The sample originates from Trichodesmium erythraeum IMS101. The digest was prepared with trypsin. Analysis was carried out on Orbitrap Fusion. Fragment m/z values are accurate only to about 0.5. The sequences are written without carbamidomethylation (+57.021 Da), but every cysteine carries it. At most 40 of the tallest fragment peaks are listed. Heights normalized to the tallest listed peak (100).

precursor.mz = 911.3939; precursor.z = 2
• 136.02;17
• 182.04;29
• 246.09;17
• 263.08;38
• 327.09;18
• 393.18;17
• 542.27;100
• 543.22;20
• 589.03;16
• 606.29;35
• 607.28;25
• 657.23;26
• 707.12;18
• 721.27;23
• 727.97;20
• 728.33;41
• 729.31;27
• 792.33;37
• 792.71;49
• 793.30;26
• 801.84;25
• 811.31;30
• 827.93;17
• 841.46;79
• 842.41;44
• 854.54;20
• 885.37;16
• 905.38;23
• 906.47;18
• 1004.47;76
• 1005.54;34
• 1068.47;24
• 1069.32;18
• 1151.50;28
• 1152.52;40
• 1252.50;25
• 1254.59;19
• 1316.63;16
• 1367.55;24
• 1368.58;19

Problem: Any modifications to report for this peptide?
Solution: Yes, report oxidation on M2 and oxidation on M14.

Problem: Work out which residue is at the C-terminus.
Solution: The residue is arginine (R).

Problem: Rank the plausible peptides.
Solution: DM[Oxidation]QDTFYLADGNLM[Oxidation]R
Assignment confidence: confident, 99%

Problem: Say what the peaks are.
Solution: 606.29 -> y5 | 721.27 -> y6 +D | 792.33 -> y7 +A | 905.38 -> y8 +L | 1068.47 -> y9 +Y | 1316.63 -> y11 +TF | 263.08 -> b2 +DM[Oxidation] | 589.03 -> b5-H2O | 136.02 -> Imm-Y | 1069.32 -> y9+i

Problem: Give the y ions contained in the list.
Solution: y5, y6, y7, y8, y9 and y11.

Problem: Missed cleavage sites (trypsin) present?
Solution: None were missed.

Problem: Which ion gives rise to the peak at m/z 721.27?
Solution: m/z 721.27 is y6: the last 6 residues (DGNLMR), charge 1+.

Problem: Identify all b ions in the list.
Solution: b2.